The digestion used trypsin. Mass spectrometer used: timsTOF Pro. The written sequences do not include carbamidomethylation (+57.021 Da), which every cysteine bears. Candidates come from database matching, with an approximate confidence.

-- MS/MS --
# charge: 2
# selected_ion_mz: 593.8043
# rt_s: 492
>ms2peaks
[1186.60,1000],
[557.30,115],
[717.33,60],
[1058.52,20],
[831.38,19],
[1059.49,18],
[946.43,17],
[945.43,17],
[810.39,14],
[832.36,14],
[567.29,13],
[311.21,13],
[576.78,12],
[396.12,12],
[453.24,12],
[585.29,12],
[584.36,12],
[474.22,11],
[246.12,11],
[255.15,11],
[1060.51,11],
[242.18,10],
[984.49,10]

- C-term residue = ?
  Arginine, R.

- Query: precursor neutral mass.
  From (m/z − 1.00728) × 2 we get 1185.594 Da.

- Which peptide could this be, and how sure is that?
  {"KLNNCPTSPR": "almost certain, 99%"}

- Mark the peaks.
  p 1186.60
y5 557.30
y6 717.33
y9 1058.52
y7 831.38
y8 isotope 946.43
y8 945.43
b7-H2O 810.39
b4-NH3 453.24
p-NH3++ 585.29
y2-NH3 255.15
b2 242.18

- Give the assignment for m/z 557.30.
  The peak at m/z 557.30 comes from y5, that is, the last 5 residues (PTSPR), charge 1+.